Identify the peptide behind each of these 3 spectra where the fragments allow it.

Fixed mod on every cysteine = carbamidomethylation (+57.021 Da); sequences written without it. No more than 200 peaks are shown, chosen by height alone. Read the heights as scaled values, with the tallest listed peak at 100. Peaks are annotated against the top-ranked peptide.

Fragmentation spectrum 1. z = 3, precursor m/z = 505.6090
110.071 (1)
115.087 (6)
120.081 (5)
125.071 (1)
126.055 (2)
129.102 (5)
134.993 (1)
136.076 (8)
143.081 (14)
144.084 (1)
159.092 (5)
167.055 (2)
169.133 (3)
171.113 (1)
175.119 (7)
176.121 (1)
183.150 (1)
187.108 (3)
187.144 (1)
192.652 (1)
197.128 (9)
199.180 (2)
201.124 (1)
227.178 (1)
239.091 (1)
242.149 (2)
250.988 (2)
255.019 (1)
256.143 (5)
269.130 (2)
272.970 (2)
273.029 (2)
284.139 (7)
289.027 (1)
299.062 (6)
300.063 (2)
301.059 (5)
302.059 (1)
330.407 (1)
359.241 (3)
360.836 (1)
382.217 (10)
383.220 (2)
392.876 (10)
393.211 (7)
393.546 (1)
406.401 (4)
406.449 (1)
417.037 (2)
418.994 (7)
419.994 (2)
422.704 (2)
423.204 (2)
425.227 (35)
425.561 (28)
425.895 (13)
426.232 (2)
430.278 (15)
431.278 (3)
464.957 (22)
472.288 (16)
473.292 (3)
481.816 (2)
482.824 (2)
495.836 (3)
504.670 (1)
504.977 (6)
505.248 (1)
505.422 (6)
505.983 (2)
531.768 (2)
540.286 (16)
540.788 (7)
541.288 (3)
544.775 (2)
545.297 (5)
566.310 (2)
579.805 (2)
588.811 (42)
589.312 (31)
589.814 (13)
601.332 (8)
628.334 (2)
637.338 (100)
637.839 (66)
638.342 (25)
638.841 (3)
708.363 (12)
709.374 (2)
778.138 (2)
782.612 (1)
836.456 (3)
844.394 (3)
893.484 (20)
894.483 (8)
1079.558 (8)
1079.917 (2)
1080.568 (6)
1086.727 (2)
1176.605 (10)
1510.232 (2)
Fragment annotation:
- 175.119: y1
- 359.241: y3
- 430.278: y4
- 545.297: y5
- 708.363: y6
- 836.456: y7
- 893.484: y8
- 1079.558: y9
- 540.286: y9++
- 1176.605: y10
- 588.811: y10++
- 637.338: y11++
- 425.227: y11+++
- 143.081: b2
- 242.149: b3
- 531.768: y9-NH3++
- 579.805: y10-H2O++
- 628.334: y11-H2O++
- 125.071: b2-H2O
- 115.087: a2
- 169.133: VP-CO internal
- 171.113: AV internal
- 197.128: VP internal
- 256.143: PW-CO internal
- 284.139: PW internal
- 566.310: PPWGK internal
- 136.076: imm Y
- 159.092: imm W
- 144.084: b2 13C
- 176.121: y1 13C
- 425.561: y11+++ 13C
- 425.895: y11+++ 13C2
- 426.232: y11+++ 13C3
- 431.278: y4 13C
- 540.788: y9++ 13C
- 541.288: y9++ 13C2
- 589.312: y10++ 13C
- 589.814: y10++ 13C2
- 637.839: y11++ 13C
- 638.342: y11++ 13C2
- 638.841: y11++ 13C3
- 894.483: y8 13C
- 1080.568: y9 13C
Proposed sequence: AAVPPWGKYDAALR 0.99
Backbone bonds with an ion: 11 of 13
Source protein: ATP-binding cassette sub-family C member 11 (ABCC11, Q96J66)
Species: Homo sapiens
Measured neutral mass: 1513.805 Da

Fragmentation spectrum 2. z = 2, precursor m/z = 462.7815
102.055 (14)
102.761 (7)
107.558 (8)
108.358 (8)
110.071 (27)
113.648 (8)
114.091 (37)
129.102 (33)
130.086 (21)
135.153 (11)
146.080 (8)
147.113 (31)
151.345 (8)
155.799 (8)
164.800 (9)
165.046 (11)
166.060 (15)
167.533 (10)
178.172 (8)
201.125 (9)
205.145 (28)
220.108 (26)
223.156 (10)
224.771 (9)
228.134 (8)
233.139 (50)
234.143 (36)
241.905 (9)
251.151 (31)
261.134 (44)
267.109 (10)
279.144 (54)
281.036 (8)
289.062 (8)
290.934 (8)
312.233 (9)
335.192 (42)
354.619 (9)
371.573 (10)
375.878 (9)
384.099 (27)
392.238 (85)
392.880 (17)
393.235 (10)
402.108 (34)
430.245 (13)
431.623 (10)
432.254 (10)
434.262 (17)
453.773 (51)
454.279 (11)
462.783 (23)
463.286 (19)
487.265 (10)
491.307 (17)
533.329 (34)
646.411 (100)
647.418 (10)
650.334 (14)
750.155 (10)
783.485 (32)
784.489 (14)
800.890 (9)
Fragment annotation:
- 147.113: y1
- 335.192: y3
- 434.262: y4
- 533.329: y5
- 646.411: y6
- 392.238: y7++
- 279.144: b2
- 129.102: y1-H2O
- 130.086: y1-NH3
- 261.134: b2-H2O
- 114.091: a1
- 251.151: a2
- 453.773: precursor-H2O++
- 201.125: VT internal
- 110.071: imm H
- 454.279: precursor-H2O++ 13C
- 647.418: y6 13C
Proposed sequence: (+42.01)-VHIVVTSK 0.90
Backbone bonds with an ion: 6 of 7
Source protein: Collagen alpha-1(XII) chain (COL12A1, Q99715)
Species: Homo sapiens
Measured neutral mass: 923.548 Da

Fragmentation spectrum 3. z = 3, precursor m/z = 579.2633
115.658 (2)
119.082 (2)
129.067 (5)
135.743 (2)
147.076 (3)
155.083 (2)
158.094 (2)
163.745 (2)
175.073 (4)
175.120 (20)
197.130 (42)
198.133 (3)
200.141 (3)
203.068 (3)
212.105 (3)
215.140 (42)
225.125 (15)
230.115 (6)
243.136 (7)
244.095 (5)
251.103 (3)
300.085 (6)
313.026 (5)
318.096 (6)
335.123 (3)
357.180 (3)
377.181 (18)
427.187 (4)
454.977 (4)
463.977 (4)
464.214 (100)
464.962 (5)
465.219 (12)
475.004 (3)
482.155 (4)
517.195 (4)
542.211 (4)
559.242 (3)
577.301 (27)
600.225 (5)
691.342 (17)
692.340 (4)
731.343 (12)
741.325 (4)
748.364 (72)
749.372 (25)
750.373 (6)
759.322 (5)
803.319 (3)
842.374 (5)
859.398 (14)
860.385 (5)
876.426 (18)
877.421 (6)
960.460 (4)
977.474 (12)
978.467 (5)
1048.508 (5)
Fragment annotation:
- 175.120: y1
- 377.181: y3
- 464.214: y4
- 577.301: y5
- 691.342: y6
- 748.364: y7
- 876.426: y8
- 977.474: y9
- 1048.508: y10
- 243.136: b2
- 357.180: b3
- 559.242: b5
- 759.322: b7
- 158.094: y1-NH3
- 731.343: y7-NH3
- 859.398: y8-NH3
- 225.125: b2-H2O
- 427.187: b4-NH3
- 542.211: b5-NH3
- 215.140: a2
- 147.076: SS-CO internal
- 175.073: SS internal
- 203.068: SD internal
- 212.105: TQ-H2O internal
- 230.115: TQ internal
- 465.219: y4 13C
- 692.340: y6 13C
- 749.372: y7 13C
- 750.373: y7 13C2
Proposed sequence: EINSDQ(+0.98)ATQGNISSDR 0.60 / EIN(+0.98)SDQATQGNISSDR 0.35
Source protein: Sister chromatid cohesion protein PDS5 homolog A (PDS5A, Q29RF7)
Species: Homo sapiens
Measured neutral mass: 1734.768 Da

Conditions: Source organism: Homo sapiens. Proteins were proteolysed with trypsin. Dissociation method: HCD.